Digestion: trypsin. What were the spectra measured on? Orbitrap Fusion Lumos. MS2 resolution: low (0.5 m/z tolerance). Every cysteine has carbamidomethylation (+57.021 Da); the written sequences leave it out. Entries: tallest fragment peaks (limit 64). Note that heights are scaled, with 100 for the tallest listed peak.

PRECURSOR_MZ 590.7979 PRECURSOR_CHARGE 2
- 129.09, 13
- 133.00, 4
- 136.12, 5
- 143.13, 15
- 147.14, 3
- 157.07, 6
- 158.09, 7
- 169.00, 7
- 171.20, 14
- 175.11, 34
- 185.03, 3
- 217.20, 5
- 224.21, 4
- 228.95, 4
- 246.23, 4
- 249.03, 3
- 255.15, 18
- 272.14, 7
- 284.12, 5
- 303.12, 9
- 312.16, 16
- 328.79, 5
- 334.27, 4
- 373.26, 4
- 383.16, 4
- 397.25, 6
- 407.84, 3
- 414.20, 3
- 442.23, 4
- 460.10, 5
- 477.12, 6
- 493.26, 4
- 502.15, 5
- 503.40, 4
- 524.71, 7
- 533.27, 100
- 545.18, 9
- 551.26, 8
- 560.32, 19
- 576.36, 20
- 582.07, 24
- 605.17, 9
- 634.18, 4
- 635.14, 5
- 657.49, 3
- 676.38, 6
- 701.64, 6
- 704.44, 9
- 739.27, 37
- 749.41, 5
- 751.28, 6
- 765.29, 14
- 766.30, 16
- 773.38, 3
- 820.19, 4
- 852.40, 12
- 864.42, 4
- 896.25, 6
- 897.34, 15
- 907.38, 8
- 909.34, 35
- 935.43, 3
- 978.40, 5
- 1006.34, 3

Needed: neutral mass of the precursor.
From (m/z − 1.00728) × 2 we get 1179.581 Da.

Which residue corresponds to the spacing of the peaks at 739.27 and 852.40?
With a residue mass of 113.08, leucine or isoleucine (L/I) matches the gap of 113.13.

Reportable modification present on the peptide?
No reportable modification.

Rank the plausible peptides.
{"DRGLYVCAAR": "very high, 99%"}

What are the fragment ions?
533.27 y9++, 739.27 y6, 909.34 y8, 175.11 y1, 582.07 p-H2O++, 576.36 y5, 255.15 b2-NH3, 312.16 b3-NH3, 852.40 y7, 303.12 b5++, 605.17 b5, 704.44 b6, 907.38 a8, 272.14 b2, 158.09 y1-NH3, 157.07 y1-H2O, 676.38 a6, 477.12 y4, 460.10 y4-NH3, 136.12 imm Y, 864.42 b7, 246.23 y2, 442.23 b4, 414.20 a4, 935.43 b8, 1006.34 b9

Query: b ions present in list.
b2, b4, b5, b6, b7, b8 and b9.

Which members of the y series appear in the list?
y1, y2, y4, y5, y6, y7, y8 and y9.